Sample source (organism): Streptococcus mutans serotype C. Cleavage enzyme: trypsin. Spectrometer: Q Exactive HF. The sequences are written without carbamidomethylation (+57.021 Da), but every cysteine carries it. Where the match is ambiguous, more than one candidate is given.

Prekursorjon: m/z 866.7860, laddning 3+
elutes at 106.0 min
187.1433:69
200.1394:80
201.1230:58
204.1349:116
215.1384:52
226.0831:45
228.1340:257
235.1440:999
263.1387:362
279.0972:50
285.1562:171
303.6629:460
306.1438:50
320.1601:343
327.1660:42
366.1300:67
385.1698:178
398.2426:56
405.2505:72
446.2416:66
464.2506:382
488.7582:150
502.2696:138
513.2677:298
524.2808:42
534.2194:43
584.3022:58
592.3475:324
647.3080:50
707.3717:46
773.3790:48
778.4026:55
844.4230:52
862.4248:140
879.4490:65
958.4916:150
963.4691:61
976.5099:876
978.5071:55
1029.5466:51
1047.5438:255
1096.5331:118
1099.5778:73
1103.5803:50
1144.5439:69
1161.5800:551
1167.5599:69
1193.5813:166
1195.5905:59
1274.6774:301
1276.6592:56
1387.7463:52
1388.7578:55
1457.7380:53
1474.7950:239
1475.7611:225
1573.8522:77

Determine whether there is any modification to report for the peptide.
No modification to report.

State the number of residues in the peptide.
24 amino acid residues.

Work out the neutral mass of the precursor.
By the relation M = (m/z − 1.00728) × 3, M is 2597.336 Da.

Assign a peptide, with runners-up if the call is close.
YVGLNLSDYVSIINAPTADKPYGK
P(correct): 0.99

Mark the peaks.
y2	204.1349
y4	464.2506
y5	592.3475
y6	707.3717
y7	778.4026
y8	879.4490
y9	976.5099
y9++	488.7582
y10	1047.5438
y10++	524.2808
y11	1161.5800
y12	1274.6774
y13	1387.7463
y14	1474.7950
y15	1573.8522
b2	263.1387
b3	320.1601
b8	862.4248
y4-H2O	446.2416
y9-H2O	958.4916
y10-H2O	1029.5466
y11-NH3	1144.5439
y14-NH3	1457.7380
b8-H2O	844.4230
b11-H2O	1193.5813
a2	235.1440
int LN-CO	200.1394
int LS	201.1230
int LN	228.1340
int DY	279.0972
int GLN	285.1562
int SDY	366.1300
int PTAD	385.1698
int GLNL	398.2426
int PTADK	513.2677
y13 iso1	1388.7578

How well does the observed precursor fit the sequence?
m/z (calc) = 866.7865; error = -0.6 ppm.

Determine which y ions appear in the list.
y2, y4, y5, y6, y7, y8, y9, y10, y11, y12, y13, y14 and y15.